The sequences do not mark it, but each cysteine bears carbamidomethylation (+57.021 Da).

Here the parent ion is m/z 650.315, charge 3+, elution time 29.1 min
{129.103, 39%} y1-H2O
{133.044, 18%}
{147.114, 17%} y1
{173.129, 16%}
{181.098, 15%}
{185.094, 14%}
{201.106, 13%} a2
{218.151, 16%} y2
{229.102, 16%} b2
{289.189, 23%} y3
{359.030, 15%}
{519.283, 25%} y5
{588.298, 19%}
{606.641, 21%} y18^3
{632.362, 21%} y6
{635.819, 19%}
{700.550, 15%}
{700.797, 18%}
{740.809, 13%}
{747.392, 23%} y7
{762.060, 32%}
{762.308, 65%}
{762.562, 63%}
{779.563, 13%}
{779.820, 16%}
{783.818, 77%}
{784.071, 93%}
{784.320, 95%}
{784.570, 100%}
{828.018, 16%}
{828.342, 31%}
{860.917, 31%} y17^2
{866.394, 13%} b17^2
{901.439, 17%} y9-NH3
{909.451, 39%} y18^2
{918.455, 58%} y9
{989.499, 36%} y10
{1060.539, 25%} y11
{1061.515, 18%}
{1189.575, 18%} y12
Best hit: MPSTSKQEAAGNDLTEAAK
Certainty: high, 99%
Calculated mass: 1947.9208 Da; Intensity explained: 37%; Cleavages seen: 12 of 18

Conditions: Material from Arabidopsis thaliana was analysed. The protein sample was treated with trypsin for digestion. Which instrument and fragmentation? Orbitrap Exploris 480 and HCD.